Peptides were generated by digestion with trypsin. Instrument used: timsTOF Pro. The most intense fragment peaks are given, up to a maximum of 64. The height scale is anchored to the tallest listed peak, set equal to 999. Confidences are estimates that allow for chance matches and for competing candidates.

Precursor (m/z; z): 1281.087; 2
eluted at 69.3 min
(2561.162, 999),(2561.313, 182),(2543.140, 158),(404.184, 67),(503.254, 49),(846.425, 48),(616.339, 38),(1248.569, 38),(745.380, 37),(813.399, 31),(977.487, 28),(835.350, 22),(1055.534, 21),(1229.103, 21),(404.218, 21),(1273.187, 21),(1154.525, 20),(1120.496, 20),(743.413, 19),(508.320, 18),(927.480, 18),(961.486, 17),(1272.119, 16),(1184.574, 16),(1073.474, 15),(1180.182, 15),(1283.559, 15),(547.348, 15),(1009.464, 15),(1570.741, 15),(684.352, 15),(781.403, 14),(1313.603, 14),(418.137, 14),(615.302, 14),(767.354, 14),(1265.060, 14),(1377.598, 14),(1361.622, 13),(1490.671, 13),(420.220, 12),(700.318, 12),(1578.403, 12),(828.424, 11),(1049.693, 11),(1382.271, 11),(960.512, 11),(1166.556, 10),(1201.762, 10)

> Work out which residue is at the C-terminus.
The residue is arginine (R).

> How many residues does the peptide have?
Number of residues: 21.

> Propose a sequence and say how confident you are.
IAQLEEELEEEQC[Carbamidomethyl]NTELVNDR
Confidence in the match: 99%

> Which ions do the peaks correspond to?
{"404.184": "y3", "503.254": "y4", "616.339": "y5", "745.380": "y6", "846.425": "y7", "1120.496": "y9", "1248.569": "y10", "1377.598": "y11", "684.352": "b6", "813.399": "b7", "1055.534": "b9", "1184.574": "b10", "1313.603": "b11", "828.424": "y7-H2O", "1166.556": "b10-H2O", "2561.162": "precursor"}